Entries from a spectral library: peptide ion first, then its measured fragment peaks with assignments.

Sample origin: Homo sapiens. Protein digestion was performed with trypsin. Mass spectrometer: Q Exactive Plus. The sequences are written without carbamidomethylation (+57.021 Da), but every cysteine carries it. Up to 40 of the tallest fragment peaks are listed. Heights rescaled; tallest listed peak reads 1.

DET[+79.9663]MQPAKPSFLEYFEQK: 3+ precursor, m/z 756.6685
120.0804 0.25 "immonium F", 129.1022 1.00 "y1-H2O+",
136.0709 0.30, 141.1018 0.19 "internal PA-CO",
147.1125 0.17 "y1+", 152.0566 0.32,
167.0813 0.20, 169.0970 0.20 "internal PA",
175.1178 0.07, 195.0758 0.06,
200.1385 0.21 "internal AK", 213.0859 0.11,
217.0813 0.23 "a2+", 231.0965 0.08,
241.0817 0.08, 245.0763 0.11 "b2+",
258.1442 0.27 "y2-NH3+", 275.1699 0.07 "y2+",
297.1907 0.41 "internal PAK", 328.1127 0.62 "b3-H3PO4+",
332.1585 0.06 "internal PSF", 343.1425 0.22,
357.2474 0.09, 383.1550 0.20,
383.2322 0.07, 386.2028 0.09 "y3-H2O+",
426.0899 0.30 "b3+", 459.1530 0.08 "b4-H3PO4+",
476.1822 0.07, 551.2797 0.10 "y4+",
587.2118 0.10 "b5-H3PO4+", 708.3591 0.25 "y11++",
714.3397 0.32 "y5+", 752.9455 0.17,
792.4042 0.41 "y13++", 843.3860 0.22 "y6+",
847.9241 0.27 "y14-NH3++", 871.4986 0.43,
956.4823 0.24, 1287.6212 1.00 "y10+"
How sure: very strong